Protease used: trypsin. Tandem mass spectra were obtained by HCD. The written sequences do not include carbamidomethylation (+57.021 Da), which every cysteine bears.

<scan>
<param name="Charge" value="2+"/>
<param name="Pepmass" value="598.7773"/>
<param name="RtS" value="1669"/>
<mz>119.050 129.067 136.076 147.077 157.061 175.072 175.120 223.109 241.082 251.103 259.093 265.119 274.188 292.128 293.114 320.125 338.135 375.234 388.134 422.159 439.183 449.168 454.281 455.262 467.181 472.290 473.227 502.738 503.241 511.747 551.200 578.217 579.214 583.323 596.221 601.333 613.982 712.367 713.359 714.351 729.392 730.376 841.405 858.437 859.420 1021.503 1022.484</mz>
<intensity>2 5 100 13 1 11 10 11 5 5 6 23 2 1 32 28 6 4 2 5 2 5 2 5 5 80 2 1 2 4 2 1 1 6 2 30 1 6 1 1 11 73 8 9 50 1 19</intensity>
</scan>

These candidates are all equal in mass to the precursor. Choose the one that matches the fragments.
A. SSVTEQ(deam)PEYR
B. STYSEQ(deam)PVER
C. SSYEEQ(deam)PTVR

C; SSYEEQ(deam)PTVR.

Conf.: 0.99
Matched peaks:
175.120	y1
274.188	y2
375.234	y3
472.290	y4
601.333	y5
730.376	y6
859.420	y7
1022.484	y8
511.747	y8++
175.072	b2
338.135	b3
467.181	b4
596.221	b5
454.281	y4-H2O
455.262	y4-NH3
583.323	y5-H2O
712.367	y6-H2O
841.405	y7-H2O
502.738	y8-H2O++
157.061	b2-H2O
320.125	b3-H2O
449.168	b4-H2O
578.217	b5-H2O
147.077	a2
439.183	a4
223.109	int SY-CO
241.082	int EE-H2O
251.103	int SY
259.093	int EE
265.119	int YE-CO
293.114	int YE
388.134	int EEQ(deam)
422.159	int YEE
551.200	int YEEQ(deam)
136.076	Imm-Y